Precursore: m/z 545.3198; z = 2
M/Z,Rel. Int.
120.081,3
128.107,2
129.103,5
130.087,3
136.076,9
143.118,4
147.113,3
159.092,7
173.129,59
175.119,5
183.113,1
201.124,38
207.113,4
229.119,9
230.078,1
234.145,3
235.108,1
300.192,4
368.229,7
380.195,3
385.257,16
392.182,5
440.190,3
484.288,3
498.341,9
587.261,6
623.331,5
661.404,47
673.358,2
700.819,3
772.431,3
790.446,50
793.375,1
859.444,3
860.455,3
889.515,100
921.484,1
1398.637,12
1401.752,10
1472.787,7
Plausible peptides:
1) TVVEYIPLR: 0.99
Intensity explained: 79%
Backbone bonds with an ion: 6 of 8
Taxon: Trichoplusia ni
Ion assignments:
175.119  y1 +R
385.257  y3 +PL
498.341  y4 +I
661.404  y5 +Y
790.446  y6 +E
889.515  y7 +V
201.124  b2 +TV
300.192  b3 +V
368.229  y3-NH3
772.431  y6-H2O
183.113  b2-H2O
173.129  a2
229.119  internal-VE
392.182  internal-VEY
136.076  Imm-Y

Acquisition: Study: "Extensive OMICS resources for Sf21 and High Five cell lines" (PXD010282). The study covers Spodoptera frugiperda and Trichoplusia ni. Sample conditions: strain: High Five; material: cells; extract: tryptic peptides, high pH reversed-phase prefractionated; method: MaxQuant Andromeda peak list, HCD FTMS. The digesting enzyme was trypsin. Fragment peaks have been charge-reduced to 1+ wherever their charge could be determined.